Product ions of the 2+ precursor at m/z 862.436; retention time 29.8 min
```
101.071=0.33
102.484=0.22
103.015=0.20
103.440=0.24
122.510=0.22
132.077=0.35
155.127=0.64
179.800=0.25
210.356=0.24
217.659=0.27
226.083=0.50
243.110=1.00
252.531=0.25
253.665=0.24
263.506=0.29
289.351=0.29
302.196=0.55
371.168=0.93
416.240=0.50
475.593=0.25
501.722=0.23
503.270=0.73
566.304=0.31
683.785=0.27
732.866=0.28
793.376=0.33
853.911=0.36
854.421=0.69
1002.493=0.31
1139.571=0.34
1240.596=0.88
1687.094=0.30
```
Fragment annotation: 155.127 is y1 +K[+8.0142], 302.196 is y2 +F, 416.240 is y3 +N, 503.270 is y4 +S, 1139.571 is y10, 243.110 is b2 +NQ, 371.168 is b3 +Q, 732.866 is y13-17^2+, 226.083 is b2-17, 101.071 is immonium Q
Proposed sequence: NQQITHANNTVSNFK[+8.0142], 0.99
Molecular formula: C66[13C]6H114N22[15N]2O25 | Monoisotopic mass: 1722.8529 Da | Share of listed intensity explained: 45% | Bond coverage: 7 of 14 | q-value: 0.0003

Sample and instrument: The biological material was derived from Homo sapiens. Sample conditions: strain: MKN-74; material: cells; health: stomach cancer; fraction: fraction 7. Enzyme used for proteolysis: trypsin. Spectra were acquired by HCD fragmentation; the instrument was Q Exactive.